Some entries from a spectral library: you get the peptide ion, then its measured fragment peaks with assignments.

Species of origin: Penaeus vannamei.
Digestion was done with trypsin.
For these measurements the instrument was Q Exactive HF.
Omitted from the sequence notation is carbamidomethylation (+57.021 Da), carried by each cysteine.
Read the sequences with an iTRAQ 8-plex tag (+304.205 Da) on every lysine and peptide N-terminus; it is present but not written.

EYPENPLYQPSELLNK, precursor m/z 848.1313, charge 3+
mz=101.071; intensity=10; ann=imm. Q
mz=102.055; intensity=9; ann=imm. E
mz=104.053; intensity=10
mz=110.071; intensity=47
mz=130.065; intensity=16
mz=136.076; intensity=89; ann=imm. Y
mz=139.087; intensity=12
mz=141.093; intensity=20
mz=143.101; intensity=17
mz=145.099; intensity=29
mz=147.076; intensity=10
mz=147.110; intensity=19
mz=149.116; intensity=9
mz=156.076; intensity=11
mz=157.097; intensity=15
mz=158.081; intensity=10
mz=159.091; intensity=27
mz=159.104; intensity=11
mz=163.111; intensity=17
mz=175.119; intensity=22
mz=181.097; intensity=11
mz=183.149; intensity=25
mz=185.092; intensity=18
mz=201.182; intensity=53
mz=203.183; intensity=29
mz=205.191; intensity=13
mz=211.144; intensity=17
mz=217.081; intensity=9
mz=219.193; intensity=51
mz=221.194; intensity=24
mz=223.201; intensity=17
mz=253.079; intensity=30
mz=274.187; intensity=20
mz=288.203; intensity=13
mz=292.128; intensity=9
mz=296.124; intensity=15; ann=int PSE-H2O
mz=305.209; intensity=34; ann=whole tag
mz=314.133; intensity=17; ann=int PSE
mz=323.218; intensity=18
mz=341.145; intensity=27; ann=int PEN
mz=376.243; intensity=13
mz=404.277; intensity=9
mz=418.291; intensity=22
mz=427.219; intensity=11; ann=int PSEL
mz=434.253; intensity=32; ann=b1
mz=451.314; intensity=69; ann=y1
mz=469.232; intensity=28
mz=517.756; intensity=22
mz=548.368; intensity=13
mz=552.829; intensity=10; ann=y7^2
mz=565.360; intensity=46; ann=y2
mz=574.311; intensity=21
mz=597.316; intensity=63; ann=b2
mz=673.381; intensity=19
mz=678.444; intensity=30; ann=y3
mz=750.367; intensity=11
mz=786.467; intensity=13
mz=791.535; intensity=15; ann=y4
mz=823.412; intensity=17; ann=b4
mz=937.454; intensity=100; ann=b5
mz=975.618; intensity=14
mz=1104.657; intensity=47; ann=y7
mz=1147.592; intensity=27; ann=b7
mz=1310.648; intensity=13; ann=b8
How sure: near certain, 99%